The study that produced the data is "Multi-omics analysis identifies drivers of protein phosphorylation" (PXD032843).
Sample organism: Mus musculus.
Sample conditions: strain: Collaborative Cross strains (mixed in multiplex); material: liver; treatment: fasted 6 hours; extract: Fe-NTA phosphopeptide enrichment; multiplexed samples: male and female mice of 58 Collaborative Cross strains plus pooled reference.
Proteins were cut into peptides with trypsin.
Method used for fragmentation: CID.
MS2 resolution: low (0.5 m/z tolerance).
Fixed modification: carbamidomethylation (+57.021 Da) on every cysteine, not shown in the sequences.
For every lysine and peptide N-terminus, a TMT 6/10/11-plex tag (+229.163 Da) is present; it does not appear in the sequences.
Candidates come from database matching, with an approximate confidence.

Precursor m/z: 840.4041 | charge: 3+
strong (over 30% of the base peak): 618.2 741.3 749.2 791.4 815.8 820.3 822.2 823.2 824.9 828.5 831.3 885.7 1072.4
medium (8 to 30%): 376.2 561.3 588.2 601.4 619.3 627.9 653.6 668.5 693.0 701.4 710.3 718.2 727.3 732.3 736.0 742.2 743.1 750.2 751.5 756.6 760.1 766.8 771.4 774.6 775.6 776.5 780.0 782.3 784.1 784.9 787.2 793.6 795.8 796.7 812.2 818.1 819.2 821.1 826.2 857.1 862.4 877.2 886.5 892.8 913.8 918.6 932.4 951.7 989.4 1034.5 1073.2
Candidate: YFDSFGDLSS(ph)ASAIMGNAK
Estimated confidence: 25%
Lower-ranked matches: YFDSFGDLS(ph)SASAIMGNAK (confidence 25%); YFDS(ph)FGDLSSASAIMGNAK (confidence 20%); YFDSFGDLSSAS(ph)AIMGNAK (confidence 15%)
Neutral mass: 2518.190 Da
Annotated peaks under the best match: 1072.4 is b18++ | 820.3 is b13-H2O++ | 618.2 is y4 | 815.8 is y14++ | 885.7 is b14++ | 741.3 is b11-H2O++ | 749.2 is y5 | 793.6 is b12++ | 376.2 is y1 | 561.3 is y3 | 862.4 is y6 | 732.3 is y5-NH3 | 619.3 is y4 13C | 787.2 is y13++ | 701.4 is b11-H3PO4++